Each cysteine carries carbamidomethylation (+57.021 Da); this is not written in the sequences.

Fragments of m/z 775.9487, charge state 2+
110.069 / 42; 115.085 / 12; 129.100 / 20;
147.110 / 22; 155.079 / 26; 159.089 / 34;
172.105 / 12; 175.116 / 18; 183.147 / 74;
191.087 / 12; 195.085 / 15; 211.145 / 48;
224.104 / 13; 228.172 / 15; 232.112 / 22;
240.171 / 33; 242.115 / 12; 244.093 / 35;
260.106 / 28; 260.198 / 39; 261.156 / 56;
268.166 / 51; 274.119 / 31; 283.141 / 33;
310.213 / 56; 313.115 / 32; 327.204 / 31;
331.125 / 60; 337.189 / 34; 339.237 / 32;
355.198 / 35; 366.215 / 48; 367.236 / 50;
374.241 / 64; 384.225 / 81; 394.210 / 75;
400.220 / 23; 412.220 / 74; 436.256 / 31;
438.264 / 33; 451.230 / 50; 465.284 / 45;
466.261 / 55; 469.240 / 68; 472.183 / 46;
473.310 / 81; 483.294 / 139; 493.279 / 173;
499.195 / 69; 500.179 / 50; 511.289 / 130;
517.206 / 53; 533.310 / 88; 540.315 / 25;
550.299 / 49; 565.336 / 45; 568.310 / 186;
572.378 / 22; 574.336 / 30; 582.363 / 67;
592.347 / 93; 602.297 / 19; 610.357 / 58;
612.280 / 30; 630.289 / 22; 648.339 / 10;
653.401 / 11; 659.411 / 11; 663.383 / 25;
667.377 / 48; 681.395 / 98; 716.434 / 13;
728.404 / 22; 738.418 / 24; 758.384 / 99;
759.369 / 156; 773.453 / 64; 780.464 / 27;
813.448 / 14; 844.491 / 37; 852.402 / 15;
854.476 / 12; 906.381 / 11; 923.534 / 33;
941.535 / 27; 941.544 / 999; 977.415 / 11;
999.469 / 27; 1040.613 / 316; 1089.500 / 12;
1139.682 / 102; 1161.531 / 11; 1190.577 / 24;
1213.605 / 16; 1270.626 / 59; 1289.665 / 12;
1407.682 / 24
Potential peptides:
* GSGPIVVPAGGSVVIGGK (0.98)
Molecular formula: C69H119N19O21; Monoisotopic mass: 1549.8828 Da; Mass error: +0.0 ppm; Intensity explained: 56%; Cleavages seen: 11 of 17; Protein: DUF461 domain-containing protein (SRIMR7_16380, A0ABY3Z0F2); Position in protein: 102-119; Taxon: Streptomyces rimosus; Precursor neutral mass: 1549.883 Da
Annotated peaks: int PI = 211.145 | int SGP-H2O = 224.104 | int SGP = 242.115 | y3 = 261.156 | int GPI = 268.166 | int PAGG = 283.141 | int PIV = 310.213 | int VIGG = 327.204 | int SGPI = 355.198 | int GPIV = 367.236 | y4 = 374.241 | a5 = 384.225 | b5-H2O = 394.210 | b5 = 412.220 | int PAGGSV = 469.240 | y5 = 473.310 | a6 = 483.294 | b6-H2O = 493.279 | b6 = 511.289 | y6 = 572.378 | a7 = 582.363 | b7-H2O = 592.347 | b7 = 610.357 | y7 = 659.411 | y8 = 716.434 | y9 = 773.453 | y10 = 844.491 | y11-H2O = 923.534 | y11 = 941.544 | y12 = 1040.613 | y13 = 1139.682

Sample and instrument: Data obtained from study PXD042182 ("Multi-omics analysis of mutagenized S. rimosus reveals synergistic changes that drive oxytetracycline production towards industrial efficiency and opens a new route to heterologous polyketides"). The biological source of the sample is Streptomyces rimosus subsp. rimosus. Conditions of this sample: material: cells. Digestion enzyme: trypsin. The measurements were made on Q Exactive HF. Note that fragments of known charge are reported as if singly charged.